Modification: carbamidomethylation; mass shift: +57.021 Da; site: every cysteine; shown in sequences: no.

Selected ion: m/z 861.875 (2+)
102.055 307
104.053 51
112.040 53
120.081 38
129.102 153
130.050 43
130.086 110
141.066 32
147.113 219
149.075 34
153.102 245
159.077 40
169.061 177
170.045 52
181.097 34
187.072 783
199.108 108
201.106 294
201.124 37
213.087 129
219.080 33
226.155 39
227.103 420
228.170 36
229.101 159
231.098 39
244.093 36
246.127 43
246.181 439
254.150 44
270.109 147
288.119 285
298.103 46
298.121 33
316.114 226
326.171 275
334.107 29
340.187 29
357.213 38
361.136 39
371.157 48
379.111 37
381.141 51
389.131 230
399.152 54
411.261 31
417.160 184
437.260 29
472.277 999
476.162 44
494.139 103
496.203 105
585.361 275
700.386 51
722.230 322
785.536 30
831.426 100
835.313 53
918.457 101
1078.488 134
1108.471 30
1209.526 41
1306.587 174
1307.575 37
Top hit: (ac)-SGETPMCSMDLPEVK - high
Calculated monoisotopic mass: 1721.7310 Da
Share of listed intensity explained: 86%
Backbone bonds with an ion: 13 of 14
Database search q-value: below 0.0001
Source protein: Aquaporin-8 (Aqp8, A0A0X1KG59)
Organism: Mus musculus
Neutral mass: 1721.735 Da
Peak annotations:
147.11,y1
246.18,y2
472.28,y4
585.36,y5
700.39,y6
831.43,y7
918.46,y8
1078.49,y9
1209.53,y10
1306.59,y11
130.05,b1
187.07,b2
316.11,b3
417.16,b4
129.10,y1-H2O
130.09,y1-NH3
228.17,y2-H2O
357.21,y3-H2O
169.06,b2-H2O
298.10,b3-H2O
399.15,b4-H2O
496.20,b5-H2O
102.06,a1
159.08,a2
288.12,a3
181.10,int. TP-H2O
199.11,int. TP
201.11,int. PM-CO
213.09,int. ET-H2O
219.08,int. SM
227.10,int. PE
229.10,int. PM
231.10,int. ET
326.17,int. DLP
334.11,int. SMD
340.19,int. LPE
379.11,int. MCS
389.13,int. PMC
476.16,int. PMCS
494.14,int. CSMD
722.23,int. PMCSMD
104.05,immonium M

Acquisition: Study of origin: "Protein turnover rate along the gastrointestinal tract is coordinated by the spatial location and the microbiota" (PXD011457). Species sampled: Mus musculus. Recorded for this sample: fraction: SAX fraction pH 11. Digestion enzyme: trypsin. Fragmented by HCD.